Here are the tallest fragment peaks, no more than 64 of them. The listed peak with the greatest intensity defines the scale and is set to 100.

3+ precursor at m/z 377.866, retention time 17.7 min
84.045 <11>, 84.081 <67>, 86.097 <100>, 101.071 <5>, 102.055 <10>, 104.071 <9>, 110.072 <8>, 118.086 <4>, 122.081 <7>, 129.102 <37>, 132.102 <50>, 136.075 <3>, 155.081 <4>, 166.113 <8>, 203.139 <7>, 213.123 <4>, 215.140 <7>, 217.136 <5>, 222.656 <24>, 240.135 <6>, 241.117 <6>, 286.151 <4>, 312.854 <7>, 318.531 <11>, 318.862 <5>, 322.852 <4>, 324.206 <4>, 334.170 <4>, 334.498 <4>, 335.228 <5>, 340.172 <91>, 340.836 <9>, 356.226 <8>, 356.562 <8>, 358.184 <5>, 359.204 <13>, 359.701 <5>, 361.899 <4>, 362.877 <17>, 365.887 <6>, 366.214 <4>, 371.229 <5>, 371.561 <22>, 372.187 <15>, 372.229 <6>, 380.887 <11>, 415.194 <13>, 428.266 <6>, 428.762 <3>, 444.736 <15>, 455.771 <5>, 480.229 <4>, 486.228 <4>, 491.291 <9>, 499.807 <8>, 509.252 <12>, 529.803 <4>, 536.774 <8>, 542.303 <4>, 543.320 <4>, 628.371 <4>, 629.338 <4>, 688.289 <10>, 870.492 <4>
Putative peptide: REEASDRRL 0.98
Mods: none
Molecular formula: C44H78N18O17
Monoisotopic mass: 1130.5792 Da
Intensity explained: 32%
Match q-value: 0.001
Protein match: Sodium channel and clathrin linker 1 (SCLT1, Q96NL6)
Position in protein: 269-277
Protein's organism: Homo sapiens
Order not shown by the fragments: R1-E2, S5-D6
Identified fragments:
| m/z | ion |
|---|---|
| 86.10 | imm L/I |
| 132.10 | y1 |
| 222.66 | y3++ |
| 415.19 | b3 |
| 359.20 | y6++ |
| 84.05 | imm E-H2O |
| 688.29 | b6 |
| 102.06 | imm E |
| 286.15 | b2 |
| 542.30 | y4-NH3 |
| 629.34 | y5-NH3 |
| 486.23 | b4 |

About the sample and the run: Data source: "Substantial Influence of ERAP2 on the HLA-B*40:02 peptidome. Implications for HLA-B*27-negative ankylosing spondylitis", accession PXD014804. The sample is from Homo sapiens. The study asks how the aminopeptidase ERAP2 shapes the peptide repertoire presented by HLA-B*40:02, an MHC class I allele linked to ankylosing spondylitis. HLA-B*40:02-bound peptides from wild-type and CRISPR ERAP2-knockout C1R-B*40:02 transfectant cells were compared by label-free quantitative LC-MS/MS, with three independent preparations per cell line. Sample details: strain: HMy2.C1R transfected with HLA-B*40:02; material: B lymphoblastoid cells; extract: HLA class I-bound peptides (W6/32 immunoaffinity, acid elution). No enzymatic digestion preceded the measurement of these peptides. Instrument and fragmentation method: Q Exactive, HCD.